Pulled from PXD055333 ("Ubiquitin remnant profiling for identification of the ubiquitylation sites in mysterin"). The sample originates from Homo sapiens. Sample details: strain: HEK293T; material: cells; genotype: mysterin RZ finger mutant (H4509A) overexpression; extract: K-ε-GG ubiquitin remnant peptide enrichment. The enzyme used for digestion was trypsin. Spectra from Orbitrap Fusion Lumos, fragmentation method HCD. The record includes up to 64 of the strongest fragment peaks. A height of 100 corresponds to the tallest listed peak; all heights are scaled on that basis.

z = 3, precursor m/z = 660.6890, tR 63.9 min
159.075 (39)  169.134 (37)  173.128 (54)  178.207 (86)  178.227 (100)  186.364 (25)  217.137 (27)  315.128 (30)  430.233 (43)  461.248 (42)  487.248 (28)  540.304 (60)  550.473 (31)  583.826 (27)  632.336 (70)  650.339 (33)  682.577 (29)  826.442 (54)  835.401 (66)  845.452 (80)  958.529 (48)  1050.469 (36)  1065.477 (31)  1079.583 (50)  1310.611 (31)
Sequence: SLQSALDVSPK[GG]HVLSER, 0.90
Precursor error: +0.8 ppm | Bonds covered: 4 of 16 | Taxon: Homo sapiens | Measured neutral mass: 1979.045 Da
Annotated peaks:
173.128	a2
487.248	b5
540.304	y8++
583.826	y9++
826.442	y14++
1079.583	y8